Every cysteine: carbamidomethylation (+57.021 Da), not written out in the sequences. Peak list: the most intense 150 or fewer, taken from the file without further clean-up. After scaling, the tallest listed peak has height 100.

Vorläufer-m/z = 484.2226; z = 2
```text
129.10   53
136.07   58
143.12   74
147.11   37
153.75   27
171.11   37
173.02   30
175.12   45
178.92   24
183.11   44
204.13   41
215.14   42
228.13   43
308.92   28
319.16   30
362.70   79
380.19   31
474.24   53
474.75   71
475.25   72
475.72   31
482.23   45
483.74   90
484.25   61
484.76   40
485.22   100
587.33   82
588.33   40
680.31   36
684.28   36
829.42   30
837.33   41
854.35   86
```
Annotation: 147.11: y1 | 204.13: y2 | 319.16: y3 | 482.23: y4 | 854.35: y7 | 228.13: b2 | 129.10: y1-H2O | 837.33: y7-NH3 | 136.07: Imm-Y
Shortlist:
#1 LNEEYDGK 99%
Elemental formula: C41H62N10O17
Monoisotopic mass: 966.4294 Da
Precursor error: +1.2 ppm
Bonds covered: 6 of 7
Taxon: Caenorhabditis elegans
Neutral mass: 966.431 Da

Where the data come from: Species of origin: Caenorhabditis elegans. Conditions of this sample: material: embryos; treatment: heat stress (26 °C); extract: GFP-Trap immunoprecipitation. Proteolysis was carried out with trypsin. Recorded with HCD fragmentation (instrument: Orbitrap Exploris 480).